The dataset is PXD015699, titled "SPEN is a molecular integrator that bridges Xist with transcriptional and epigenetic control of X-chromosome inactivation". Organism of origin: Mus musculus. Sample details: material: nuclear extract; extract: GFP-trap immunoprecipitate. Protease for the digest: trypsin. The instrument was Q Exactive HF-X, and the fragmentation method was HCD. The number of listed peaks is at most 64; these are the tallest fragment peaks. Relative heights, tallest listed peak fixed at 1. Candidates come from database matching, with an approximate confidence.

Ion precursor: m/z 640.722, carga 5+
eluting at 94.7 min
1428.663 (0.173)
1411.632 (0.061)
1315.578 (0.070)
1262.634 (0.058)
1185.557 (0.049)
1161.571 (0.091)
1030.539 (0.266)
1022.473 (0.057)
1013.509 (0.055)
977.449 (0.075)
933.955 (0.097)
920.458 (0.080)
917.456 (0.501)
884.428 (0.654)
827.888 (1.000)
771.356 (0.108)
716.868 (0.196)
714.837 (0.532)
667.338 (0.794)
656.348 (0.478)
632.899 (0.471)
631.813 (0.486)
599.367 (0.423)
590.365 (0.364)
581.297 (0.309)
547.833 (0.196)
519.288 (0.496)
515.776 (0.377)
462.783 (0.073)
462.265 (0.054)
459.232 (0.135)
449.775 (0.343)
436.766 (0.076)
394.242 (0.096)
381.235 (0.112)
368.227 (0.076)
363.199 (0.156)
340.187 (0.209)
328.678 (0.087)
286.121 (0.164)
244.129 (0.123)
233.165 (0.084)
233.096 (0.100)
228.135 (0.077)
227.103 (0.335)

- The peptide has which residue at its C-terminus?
  Arginine, R.

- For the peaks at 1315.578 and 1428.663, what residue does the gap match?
  The separation is 113.085, consistent with leucine or isoleucine (L/I) at residue mass 113.084.

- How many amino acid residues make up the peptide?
  27 amino acid residues.

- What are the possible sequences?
    KDWGWKHDFDLPELVATMLNFHGVSTR: 99%

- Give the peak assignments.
  227.10 [b2-NH3] | 228.14 [int. LN] | 233.10 [int. TM] | 244.13 [b2] | 328.68 [y6++] | 340.19 [int. LPE] | 363.20 [y3] | 459.23 [y8++] | 462.27 [y4] | 515.78 [y9++] | 519.29 [y5] | 581.30 [y10++] | 631.81 [y11++] | 656.35 [y6] | 667.34 [y12++] | 714.84 [b11++] | 716.87 [y13++] | 827.89 [b13++] | 884.43 [b14++] | 917.46 [y8] | 920.46 [b7-H2O] | 933.96 [b15++] | 1013.51 [y9-NH3] | 1030.54 [y9] | 1161.57 [y10] | 1262.63 [y11] | 1315.58 [b10] | 1411.63 [b11-NH3] | 1428.66 [b11]

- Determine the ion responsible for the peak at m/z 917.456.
  The ion y8 accounts for m/z 917.456: the last 8 residues (NFHGVSTR), charge 1+.

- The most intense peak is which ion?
  Ion b13++ is the peak at m/z 827.888: the first 13 residues (KDWGWKHDFDLPE), charge 2+.

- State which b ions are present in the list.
  b2, b10, b11, b13, b14 and b15.

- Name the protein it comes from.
  L-threonine 3-dehydrogenase, mitochondrial (Tdh, Q8K3F7), residues 342 to 368.